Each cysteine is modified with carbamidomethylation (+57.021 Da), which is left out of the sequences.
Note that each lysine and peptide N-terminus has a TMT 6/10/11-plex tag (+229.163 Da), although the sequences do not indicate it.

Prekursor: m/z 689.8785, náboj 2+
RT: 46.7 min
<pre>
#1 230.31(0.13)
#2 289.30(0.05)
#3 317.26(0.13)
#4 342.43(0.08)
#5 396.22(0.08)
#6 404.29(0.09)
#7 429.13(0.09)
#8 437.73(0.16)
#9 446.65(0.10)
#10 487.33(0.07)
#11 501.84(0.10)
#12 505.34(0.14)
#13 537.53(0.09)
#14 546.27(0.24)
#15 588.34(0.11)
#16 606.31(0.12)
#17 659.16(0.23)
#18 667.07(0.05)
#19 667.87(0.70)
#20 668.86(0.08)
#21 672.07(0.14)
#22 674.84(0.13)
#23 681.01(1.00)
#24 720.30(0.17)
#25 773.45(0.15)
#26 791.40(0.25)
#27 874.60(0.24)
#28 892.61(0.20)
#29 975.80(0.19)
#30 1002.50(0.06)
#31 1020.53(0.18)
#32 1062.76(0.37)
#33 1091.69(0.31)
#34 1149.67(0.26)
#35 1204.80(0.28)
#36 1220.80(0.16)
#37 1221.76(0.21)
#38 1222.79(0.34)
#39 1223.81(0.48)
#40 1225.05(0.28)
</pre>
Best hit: SSTTNATQALR (confidence 0.99)
Modifications: only the fixed ones
Mass error: +0.7 ppm
Cleavages seen: 10 of 10
Observed mass: 1377.742 Da
Order not shown by the fragments: none
Fragment matches: 773.45 (y(7)), 874.60 (y(8) +T), 437.73 (y(8) 2+), 975.80 (y(9) +T), 1062.76 (y(10) +S), 317.26 (b(1) +S), 404.29 (b(2) +S), 505.34 (b(3) +T), 606.31 (b(4) +T), 720.30 (b(5) +N), 791.40 (b(6) +A), 892.61 (b(7) +T), 1020.53 (b(8) +Q), 1091.69 (b(9) +A), 1204.80 (b(10) +L), 342.43 (y(3)-NH3), 1002.50 (b(8)-H2O), 289.30 (a(1)), 588.34 (y(5) or b(4)-H2O), 681.01 (p-H2O 2+)

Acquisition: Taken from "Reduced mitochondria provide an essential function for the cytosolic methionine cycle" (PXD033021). Sample from Paratrimastix pyriformis. Sample details: material: cells; tmt channels: differential centrifugation subcellular fractions (LOPIT). The protease here was trypsin. Fragmentation by CID; spectra measured on Orbitrap Fusion. Fragment masses are of low resolution, good to about 0.5 m/z.